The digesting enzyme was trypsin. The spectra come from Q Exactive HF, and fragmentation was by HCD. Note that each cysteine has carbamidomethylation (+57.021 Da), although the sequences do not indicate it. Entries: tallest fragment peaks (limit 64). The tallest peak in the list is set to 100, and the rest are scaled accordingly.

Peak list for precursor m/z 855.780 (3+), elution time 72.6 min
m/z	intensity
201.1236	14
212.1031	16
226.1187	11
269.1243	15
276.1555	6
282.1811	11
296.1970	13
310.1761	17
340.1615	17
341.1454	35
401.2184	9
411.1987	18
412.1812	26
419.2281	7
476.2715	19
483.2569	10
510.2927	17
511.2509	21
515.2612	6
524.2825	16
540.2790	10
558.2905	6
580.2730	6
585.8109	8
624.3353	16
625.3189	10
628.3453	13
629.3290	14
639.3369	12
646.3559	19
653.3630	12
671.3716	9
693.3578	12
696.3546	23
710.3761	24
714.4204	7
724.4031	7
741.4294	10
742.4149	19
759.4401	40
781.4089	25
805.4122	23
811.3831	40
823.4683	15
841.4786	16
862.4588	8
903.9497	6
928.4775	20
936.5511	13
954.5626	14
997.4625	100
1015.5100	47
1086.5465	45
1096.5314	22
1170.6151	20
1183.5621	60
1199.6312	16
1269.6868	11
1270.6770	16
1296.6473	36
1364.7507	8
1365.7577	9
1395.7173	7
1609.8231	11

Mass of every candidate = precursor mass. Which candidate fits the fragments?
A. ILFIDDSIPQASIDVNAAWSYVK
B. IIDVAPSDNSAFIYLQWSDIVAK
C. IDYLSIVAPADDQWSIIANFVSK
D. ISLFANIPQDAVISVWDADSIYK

Option D. The counts of b and y ions that match are 1 for A, 0 for B, 0 for C and 16 for D.

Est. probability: 0.99
Labelled peaks: 997.4625: y8, 1183.5621: y10, 811.3831: y7, 759.4401: b7, 1296.6473: y11, 341.1454: internal PQD, 412.1812: internal PQDA, 696.3546: y6, 1096.5314: y9, 511.2509: internal PQDAV, 1170.6151: b11, 742.4149: b7-NH3, 646.3559: b6, 310.1761: y2, 510.2927: y4, 624.3353: internal PQDAVI, 201.1236: b2, 629.3290: b6-NH3, 628.3453: b6-H2O, 296.1970: b3-H2O, 226.1187: internal PQ, 1269.6868: b12, 741.4294: b7-H2O, 625.3189: y5, 1365.7577: b13-H2O iso1, 1364.7507: b13-H2O, 1395.7173: y12, 419.2281: internal SLFA, 903.9497: y16^2+